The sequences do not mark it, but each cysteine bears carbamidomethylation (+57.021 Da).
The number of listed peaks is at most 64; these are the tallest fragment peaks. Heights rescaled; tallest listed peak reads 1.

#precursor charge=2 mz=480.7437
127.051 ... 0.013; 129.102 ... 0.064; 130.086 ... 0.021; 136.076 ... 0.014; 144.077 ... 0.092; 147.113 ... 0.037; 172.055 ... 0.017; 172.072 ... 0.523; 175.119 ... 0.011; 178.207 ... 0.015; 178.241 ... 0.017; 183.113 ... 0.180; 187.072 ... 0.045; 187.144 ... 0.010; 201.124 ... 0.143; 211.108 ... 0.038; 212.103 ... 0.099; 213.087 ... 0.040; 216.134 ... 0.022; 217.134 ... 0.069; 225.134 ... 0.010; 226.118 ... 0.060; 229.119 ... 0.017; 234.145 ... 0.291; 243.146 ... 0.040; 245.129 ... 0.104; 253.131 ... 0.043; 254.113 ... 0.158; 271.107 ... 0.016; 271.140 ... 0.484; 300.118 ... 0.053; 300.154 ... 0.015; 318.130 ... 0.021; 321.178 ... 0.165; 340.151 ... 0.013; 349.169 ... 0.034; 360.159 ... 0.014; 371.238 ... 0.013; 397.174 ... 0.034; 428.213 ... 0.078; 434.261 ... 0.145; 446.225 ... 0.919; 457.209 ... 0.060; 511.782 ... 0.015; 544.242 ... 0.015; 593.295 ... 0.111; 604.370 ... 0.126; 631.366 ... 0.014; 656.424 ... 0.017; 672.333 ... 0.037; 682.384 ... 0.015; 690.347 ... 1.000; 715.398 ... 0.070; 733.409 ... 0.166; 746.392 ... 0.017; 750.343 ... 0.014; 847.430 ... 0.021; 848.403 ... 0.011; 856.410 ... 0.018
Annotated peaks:
147.113	y1
234.145	y2
349.169	y3
446.225	y4
593.295	y5
690.347	y6
172.072	b2
271.140	b3
129.102	y1-H2O
130.086	y1-NH3
216.134	y2-H2O
428.213	y4-H2O
672.333	y6-H2O
253.131	b3-H2O
254.113	b3-NH3
144.077	a2
243.146	a3
213.087	int(PD)
217.134	int(PF-CO)
245.129	int(PF)
300.118	int(PDS)
360.159	int(FPD)
457.209	int(PFPD)
544.242	int(PFPDS)
Likeliest peptide: NGVPFPDSK
Conf.: confident, 99%
Not ruled out: -
Modified residues: none
Share of listed intensity explained: 73%
Precursor neutral mass: 959.473 Da

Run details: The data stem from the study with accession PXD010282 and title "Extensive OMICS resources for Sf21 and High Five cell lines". Species listed for the study: Spodoptera frugiperda and Trichoplusia ni. Sample conditions: strain: High Five; material: cells; extract: tryptic peptides, high pH reversed-phase prefractionated; method: MaxQuant Andromeda peak list, HCD FTMS. enzyme=trypsin. Note that fragments of known charge are reported as if singly charged.